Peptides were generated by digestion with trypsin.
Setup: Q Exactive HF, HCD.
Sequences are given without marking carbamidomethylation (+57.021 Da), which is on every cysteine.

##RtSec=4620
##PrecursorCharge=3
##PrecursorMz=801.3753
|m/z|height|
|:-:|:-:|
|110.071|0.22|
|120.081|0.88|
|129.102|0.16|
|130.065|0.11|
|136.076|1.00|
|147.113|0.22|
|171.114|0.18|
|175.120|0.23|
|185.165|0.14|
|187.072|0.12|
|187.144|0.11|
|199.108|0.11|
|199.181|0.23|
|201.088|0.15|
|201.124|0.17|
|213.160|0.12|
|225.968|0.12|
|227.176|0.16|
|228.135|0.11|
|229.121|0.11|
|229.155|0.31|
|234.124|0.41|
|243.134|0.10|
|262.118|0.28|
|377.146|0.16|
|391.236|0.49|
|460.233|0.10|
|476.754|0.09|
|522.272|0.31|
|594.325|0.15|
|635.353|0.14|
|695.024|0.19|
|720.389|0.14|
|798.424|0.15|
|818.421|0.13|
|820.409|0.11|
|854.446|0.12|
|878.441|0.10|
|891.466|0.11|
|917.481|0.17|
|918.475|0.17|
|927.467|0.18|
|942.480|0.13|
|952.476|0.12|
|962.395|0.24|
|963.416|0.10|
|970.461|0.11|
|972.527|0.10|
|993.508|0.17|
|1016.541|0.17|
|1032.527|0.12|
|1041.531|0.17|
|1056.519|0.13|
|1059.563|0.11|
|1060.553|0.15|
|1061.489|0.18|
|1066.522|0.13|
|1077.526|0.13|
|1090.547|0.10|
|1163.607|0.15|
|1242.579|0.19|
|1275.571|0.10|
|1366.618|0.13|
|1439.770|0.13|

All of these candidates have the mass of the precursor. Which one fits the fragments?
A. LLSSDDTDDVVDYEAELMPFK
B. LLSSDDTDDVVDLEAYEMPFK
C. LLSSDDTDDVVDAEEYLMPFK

The answer is C. How many b and y ions match? 8 for A, 7 for B and 11 for C.

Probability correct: 90%
Explained peaks: Imm-F = 120.081, y(1)-H2O = 129.102, Imm-Y = 136.076, y(1) = 147.113, a(2) = 199.181, b(2) = 227.176, y(3) = 391.236, y(4) = 522.272, y(5) = 635.353, y(6) = 798.424, y(7) = 927.467, b(9) = 962.395, y(8) = 1056.519, y(10) = 1242.579, b(12) = 1275.571